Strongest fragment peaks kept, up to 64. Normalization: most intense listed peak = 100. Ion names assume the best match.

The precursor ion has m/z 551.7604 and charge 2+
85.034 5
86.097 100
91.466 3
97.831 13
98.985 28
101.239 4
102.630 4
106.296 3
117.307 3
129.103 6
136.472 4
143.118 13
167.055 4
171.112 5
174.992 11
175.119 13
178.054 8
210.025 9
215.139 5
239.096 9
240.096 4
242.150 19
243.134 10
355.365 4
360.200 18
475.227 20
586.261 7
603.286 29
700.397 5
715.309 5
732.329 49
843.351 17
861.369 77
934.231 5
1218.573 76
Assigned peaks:
- 86.097: imm(L/I)
- 143.118: internal GI-28
- 171.112: internal GI
- 175.119: y1
- 215.139: internal IE-28
- 242.150: b3
- 243.134: internal IE
- 360.200: y3
- 475.227: y4
- 586.261: y5-17
- 603.286: y5
- 715.309: y6-17
- 732.329: y6
- 861.369: y7
Peptide: AGIEEQDANR
Probability correct: 99%
Other possibilities: none close
Error: +1.1 ppm; Intensity explained: 62%; Cleavages seen: 6 of 9; Taxon: Flavobacterium johnsoniae; Residues whose order the peaks leave open: A1-I3, A8-N9

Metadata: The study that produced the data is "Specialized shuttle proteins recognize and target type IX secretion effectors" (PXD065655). Species of origin: Flavobacterium johnsoniae. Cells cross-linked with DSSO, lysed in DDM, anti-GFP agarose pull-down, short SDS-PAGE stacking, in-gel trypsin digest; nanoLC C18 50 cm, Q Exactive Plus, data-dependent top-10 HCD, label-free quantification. Sample conditions: strain: CJ1827 (streptomycin-resistant derivative of ATCC 17061); material: cell lysate; medium: Casitone Yeast Extract (CYE); extract: anti-GFP co-immunoprecipitation after DSSO cross-linking. Proteins were proteolysed with trypsin. Note that the instrument was Q Exactive Plus. The peak lists were processed by MaxQuant, which moves fragments of known charge to their 1+ m/z.